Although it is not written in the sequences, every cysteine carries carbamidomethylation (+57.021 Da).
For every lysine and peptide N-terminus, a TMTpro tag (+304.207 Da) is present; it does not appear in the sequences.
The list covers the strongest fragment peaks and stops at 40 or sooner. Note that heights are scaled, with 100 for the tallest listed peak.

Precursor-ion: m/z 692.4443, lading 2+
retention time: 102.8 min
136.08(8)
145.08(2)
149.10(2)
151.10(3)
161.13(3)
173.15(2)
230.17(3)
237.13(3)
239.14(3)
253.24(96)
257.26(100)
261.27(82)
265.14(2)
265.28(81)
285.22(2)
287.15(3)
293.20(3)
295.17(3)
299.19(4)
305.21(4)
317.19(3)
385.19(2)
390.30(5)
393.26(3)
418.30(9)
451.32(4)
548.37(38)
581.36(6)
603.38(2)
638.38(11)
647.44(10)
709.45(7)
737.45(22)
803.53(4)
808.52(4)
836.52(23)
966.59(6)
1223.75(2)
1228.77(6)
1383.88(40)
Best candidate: IYGVVPK
Confidence: confident
Mods: only the fixed ones
Chemical formula: C54[13C]14H112N10[15N]4O15
Monoisotopic mass: 1382.8783 Da
Cleavages seen: 6 of 6
Observed mass: 1382.874 Da
Identified fragments:
1383.88,prec
548.37,y2
836.52,b5
737.45,b4
638.38,b3
647.44,y3
418.30,b1
136.08,imm. Y
709.45,a4
966.59,y6
581.36,b2
390.30,a1
305.21,whole tag
451.32,y1
803.53,y5
808.52,a5

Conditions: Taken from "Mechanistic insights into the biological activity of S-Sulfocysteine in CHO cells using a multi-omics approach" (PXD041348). This sample is of Cricetulus griseus origin. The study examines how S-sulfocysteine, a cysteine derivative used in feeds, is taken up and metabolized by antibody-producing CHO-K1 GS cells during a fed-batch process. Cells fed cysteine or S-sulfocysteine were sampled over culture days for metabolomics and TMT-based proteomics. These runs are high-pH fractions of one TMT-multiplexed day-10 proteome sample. Experimental condition: run type: fraction series; strain: CHO-K1 GS; material: cells; extract: tryptic peptides, high pH reversed-phase fraction; fraction: fraction 4. The protease used was trypsin. Instrument = timsTOF Pro.